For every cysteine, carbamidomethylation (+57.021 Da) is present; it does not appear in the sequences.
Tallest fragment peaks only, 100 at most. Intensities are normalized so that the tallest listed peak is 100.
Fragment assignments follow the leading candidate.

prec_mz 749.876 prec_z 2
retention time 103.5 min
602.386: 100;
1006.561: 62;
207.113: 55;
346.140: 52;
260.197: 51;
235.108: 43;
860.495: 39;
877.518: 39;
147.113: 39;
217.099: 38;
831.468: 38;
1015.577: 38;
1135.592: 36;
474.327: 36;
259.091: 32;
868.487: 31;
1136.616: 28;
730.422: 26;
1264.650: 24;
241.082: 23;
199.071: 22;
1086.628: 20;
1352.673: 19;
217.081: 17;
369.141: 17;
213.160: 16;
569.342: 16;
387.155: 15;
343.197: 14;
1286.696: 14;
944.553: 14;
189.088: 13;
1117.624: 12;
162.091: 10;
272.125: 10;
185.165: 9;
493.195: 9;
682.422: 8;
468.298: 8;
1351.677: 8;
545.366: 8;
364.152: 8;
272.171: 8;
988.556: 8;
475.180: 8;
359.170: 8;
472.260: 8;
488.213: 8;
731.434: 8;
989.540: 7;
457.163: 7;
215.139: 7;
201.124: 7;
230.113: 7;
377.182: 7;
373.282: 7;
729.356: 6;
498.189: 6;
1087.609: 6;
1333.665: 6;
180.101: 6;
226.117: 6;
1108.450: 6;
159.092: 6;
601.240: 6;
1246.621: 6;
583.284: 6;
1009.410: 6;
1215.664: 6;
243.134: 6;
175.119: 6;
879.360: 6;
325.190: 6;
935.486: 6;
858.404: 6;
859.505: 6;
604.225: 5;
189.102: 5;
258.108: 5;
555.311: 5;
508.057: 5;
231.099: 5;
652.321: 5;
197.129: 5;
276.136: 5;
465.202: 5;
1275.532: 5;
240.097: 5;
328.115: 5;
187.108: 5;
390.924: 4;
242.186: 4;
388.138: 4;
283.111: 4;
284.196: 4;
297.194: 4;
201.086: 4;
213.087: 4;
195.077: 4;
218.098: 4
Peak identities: 147.113 -> y1 +K, 260.197 -> y2 +I, 373.282 -> y3 +I, 474.327 -> y4 +T, 545.366 -> y5 +A, 602.386 -> y6 +G, 877.518 -> y8 +QF, 1006.561 -> y9 +E, 1135.592 -> y10 +E, 1264.650 -> y11 +E, 1351.677 -> y12 +S, 235.108 -> b2 +FS, 364.152 -> b3 +E, 493.195 -> b4 +E, 242.186 -> y2-18, 859.505 -> y8-18, 860.495 -> y8-17, 988.556 -> y9-18, 989.540 -> y9-17, 1246.621 -> y11-18, 1333.665 -> y12-18, 217.099 -> b2-18, 346.140 -> b3-18, 475.180 -> b4-18, 604.225 -> b5-18, 879.360 -> b7-18, 1108.450 -> b10-18, 207.113 -> a2, 465.202 -> a4, 189.088 -> int SE-28, 197.129 -> int TI-18, 199.071 -> int SE-18, 215.139 -> int TI, 217.081 -> int SE, 230.113 -> int GAT, 231.099 -> int EE-28, 240.097 -> int EQ-18, 241.082 -> int EE-18, 258.108 -> int EQ, 259.091 -> int EE, 276.136 -> int QF, 343.197 -> int GATI, 369.141 -> int EEQ-18, 377.182 -> int FGAT, 387.155 -> int EEQ, 388.138 -> int EEE
Proposed sequence: FSEEEQFGATIIK
Probability correct: 0.99
PTMs: none; Monoisotopic mass: 1497.7351 Da; Matched intensity: 64%; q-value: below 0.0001; Source protein: Chaperonin GroEL (groEL, Q6MRI1); Protein positions: 430-442; Precursor neutral mass: 1497.737 Da

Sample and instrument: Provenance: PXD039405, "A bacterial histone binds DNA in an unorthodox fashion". Sample details: organism: Bdellovibrio bacteriovorus; material: cells; extract: whole cell extract; method: Q Exactive, HCD, 120 min gradient. Protein digestion was performed with trypsin. The fragmentation method was HCD.